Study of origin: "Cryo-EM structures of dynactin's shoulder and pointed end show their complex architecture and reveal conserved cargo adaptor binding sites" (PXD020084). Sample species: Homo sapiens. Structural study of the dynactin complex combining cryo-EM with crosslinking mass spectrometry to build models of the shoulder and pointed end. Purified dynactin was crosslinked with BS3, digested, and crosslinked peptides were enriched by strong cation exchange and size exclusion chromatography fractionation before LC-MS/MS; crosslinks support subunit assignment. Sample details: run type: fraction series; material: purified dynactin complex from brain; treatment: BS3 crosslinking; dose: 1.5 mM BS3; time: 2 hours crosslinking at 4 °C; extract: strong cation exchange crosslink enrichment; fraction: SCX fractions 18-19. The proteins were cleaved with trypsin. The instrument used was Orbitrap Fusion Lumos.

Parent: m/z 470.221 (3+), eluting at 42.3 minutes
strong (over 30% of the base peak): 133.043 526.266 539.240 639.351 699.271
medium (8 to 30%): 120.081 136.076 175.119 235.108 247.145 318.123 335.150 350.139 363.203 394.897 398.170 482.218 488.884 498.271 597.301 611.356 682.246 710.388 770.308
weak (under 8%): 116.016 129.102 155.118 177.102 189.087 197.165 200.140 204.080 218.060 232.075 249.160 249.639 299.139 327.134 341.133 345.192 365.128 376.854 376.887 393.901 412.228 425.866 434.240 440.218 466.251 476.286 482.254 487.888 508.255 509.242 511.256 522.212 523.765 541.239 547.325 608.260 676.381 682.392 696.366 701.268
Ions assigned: 175.119 y1 +R, 335.150 y2 +C[Carbamidomethyl], 482.218 y3 +F, 539.240 y4 +G, 699.271 y5 +C[Carbamidomethyl], 350.139 y5++, 770.308 y6 +A, 200.140 b2 +KA, 363.203 b3 +Y, 526.266 b4 +Y, 639.351 b5 +L, 710.388 b6 +A, 318.123 y2-NH3, 522.212 y4-NH3, 682.246 y5-NH3, 345.192 b3-H2O, 508.255 b4-H2O, 509.242 b4-NH3, 498.271 a4, 611.356 a5, 682.392 a6, 204.080 internal-AC[Carbamidomethyl]-CO, 218.060 internal-C[Carbamidomethyl]G, 232.075 internal-AC[Carbamidomethyl], 235.108 internal-AY, 299.139 internal-YY-CO, 327.134 internal-YY, 365.128 internal-C[Carbamidomethyl]GF, 398.170 internal-AYY, 440.218 internal-YYL, 511.256 internal-AYYL, 120.081 immonium F, 133.043 immonium C(cam), 136.076 immonium Y
Call: KAYYLAC[Carbamidomethyl]GFC[Carbamidomethyl]R
P(correct): 99%
Lower-ranked matches: none
Modifications: carbamidomethylation on C7 and carbamidomethylation on C10; Formula: C63H93N17O16S2; Calculated monoisotopic mass: 1407.6428 Da; Bond coverage: 9 of 10; Residues whose order the peaks leave open: K1-A2